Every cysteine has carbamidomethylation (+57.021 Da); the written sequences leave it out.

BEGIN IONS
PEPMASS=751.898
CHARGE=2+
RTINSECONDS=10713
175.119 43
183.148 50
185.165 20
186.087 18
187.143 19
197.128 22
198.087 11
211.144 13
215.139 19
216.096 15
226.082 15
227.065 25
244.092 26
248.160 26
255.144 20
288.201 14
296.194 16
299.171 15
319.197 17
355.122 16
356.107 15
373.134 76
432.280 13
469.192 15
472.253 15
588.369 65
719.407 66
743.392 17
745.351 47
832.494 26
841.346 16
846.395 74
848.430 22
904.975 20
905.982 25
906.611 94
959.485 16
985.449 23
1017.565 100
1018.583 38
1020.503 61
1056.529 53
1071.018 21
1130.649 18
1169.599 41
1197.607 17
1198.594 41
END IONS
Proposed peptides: {"QDEIGQLMGVLATK": "very strong"}
PTMs: none; Theoretical neutral mass: 1501.7810 Da; Share of listed intensity explained: 38%; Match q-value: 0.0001; Protein: Band 7 domain-containing protein (PA1791, Q9I2V1); Position in protein: 417-430; Taxon: Pseudomonas aeruginosa; Residues whose order the peaks leave open: Q1-D2, G5-Q6, G9-V10, T13-K14
Explained peaks:
248.160,y2
319.197,y3
432.280,y4
588.369,y6
719.407,y7
832.494,y8
1017.565,y10
1130.649,y11
244.092,b2
373.134,b3
226.082,b2-H2O
227.065,b2-NH3
355.122,b3-H2O
356.107,b3-NH3
469.192,b4-NH3
216.096,a2
299.171,internal IGQ

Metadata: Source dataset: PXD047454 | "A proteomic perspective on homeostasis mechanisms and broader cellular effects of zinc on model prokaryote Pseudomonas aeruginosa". The sample comes from Pseudomonas aeruginosa PAO1. Recorded for this sample: material: cells; medium: M9 minimal medium; time: 16 h (mid-log phase). Proteolytic enzyme: trypsin. Spectra were acquired on Q Exactive.